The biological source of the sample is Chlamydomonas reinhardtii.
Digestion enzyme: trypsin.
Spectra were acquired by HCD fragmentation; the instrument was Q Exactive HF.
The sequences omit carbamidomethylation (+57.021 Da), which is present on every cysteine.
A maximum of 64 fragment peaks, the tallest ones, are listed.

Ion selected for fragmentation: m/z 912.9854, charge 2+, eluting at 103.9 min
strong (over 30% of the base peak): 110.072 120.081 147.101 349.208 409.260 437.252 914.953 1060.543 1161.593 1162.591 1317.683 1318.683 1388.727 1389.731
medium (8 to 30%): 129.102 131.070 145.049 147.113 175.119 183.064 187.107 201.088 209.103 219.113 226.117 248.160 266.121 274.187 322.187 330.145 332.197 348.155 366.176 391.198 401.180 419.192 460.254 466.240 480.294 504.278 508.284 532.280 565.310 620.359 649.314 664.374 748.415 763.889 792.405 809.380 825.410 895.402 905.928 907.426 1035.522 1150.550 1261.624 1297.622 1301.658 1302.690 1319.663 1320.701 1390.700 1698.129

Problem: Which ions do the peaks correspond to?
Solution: H immonium (110.07) | y12 13C (1318.68) | y12 (1317.68) | y9 (1060.54) | y10 13C (1162.59) | F immonium (120.08) | b4 (437.25) | y13 (1388.73) | y10 (1161.59) | y2 (274.19) | b5 (508.28) | y1 (175.12) | y4 (460.25) | b7 (664.37) | b6 (565.31) | a5 (480.29) | internal LHA (322.19) | b2 (187.11)

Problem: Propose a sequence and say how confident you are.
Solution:
- VSLHAGVTPQVFEGEVR | 0.99

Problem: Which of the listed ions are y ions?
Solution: y1, y2, y4, y9, y10, y12 and y13.

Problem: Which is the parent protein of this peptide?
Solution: Cilia- and flagella-associated protein 65 (CFAP65, A8JFU2), residues 1551 to 1567 (not unique: other genes encoding it, 1).

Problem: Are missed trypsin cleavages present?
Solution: Count: 0.

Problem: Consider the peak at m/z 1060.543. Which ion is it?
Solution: The peak at m/z 1060.543 belongs to y9, i.e. the last 9 residues (PQVFEGEVR), charge 1+.